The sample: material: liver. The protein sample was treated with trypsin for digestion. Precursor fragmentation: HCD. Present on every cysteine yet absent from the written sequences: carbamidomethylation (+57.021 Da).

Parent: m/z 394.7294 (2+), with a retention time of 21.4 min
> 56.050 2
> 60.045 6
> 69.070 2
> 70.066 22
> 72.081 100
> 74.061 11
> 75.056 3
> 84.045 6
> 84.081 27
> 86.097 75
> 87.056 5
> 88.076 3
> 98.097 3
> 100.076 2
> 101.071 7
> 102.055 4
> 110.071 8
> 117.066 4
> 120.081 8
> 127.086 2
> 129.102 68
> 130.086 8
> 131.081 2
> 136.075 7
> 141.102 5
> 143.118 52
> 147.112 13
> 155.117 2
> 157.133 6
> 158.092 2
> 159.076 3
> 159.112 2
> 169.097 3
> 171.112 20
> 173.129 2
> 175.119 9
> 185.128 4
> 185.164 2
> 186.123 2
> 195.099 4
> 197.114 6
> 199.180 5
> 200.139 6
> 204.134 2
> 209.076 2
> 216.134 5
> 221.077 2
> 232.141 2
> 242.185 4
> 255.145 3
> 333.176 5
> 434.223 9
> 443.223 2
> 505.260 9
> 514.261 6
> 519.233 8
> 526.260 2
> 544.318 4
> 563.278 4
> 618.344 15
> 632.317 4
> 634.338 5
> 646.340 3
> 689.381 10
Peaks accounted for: 147.11 -> y1+, 333.18 -> y3+, 434.22 -> y4+, 505.26 -> y5+, 618.34 -> y6+, 689.38 -> y7+, 171.11 -> b2+, 129.10 -> y1-H2O+, 130.09 -> y1-NH3+, 143.12 -> a2+, 131.08 -> int(TG-CO), 157.13 -> int(AL-CO), 159.08 -> int(TG), 185.13 -> int(AL), 72.08 -> Imm-V, 74.06 -> Imm-T, 84.05 -> Imm-E-H2O, 84.08 -> Imm-K-NH3, 86.10 -> Imm-L/I, 102.06 -> Imm-E
Shortlist:
* VALATGEK, probability 99%
Formula: C34H61N9O12; Monoisotopic mass: 787.4440 Da; Error: +0.4 ppm; Explained intensity: 70%; Cleavages seen: 6 of 7; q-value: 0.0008; Neutral mass: 787.444 Da; Cleavage: one end was not made by the enzyme; Order not shown by the fragments: G6-E7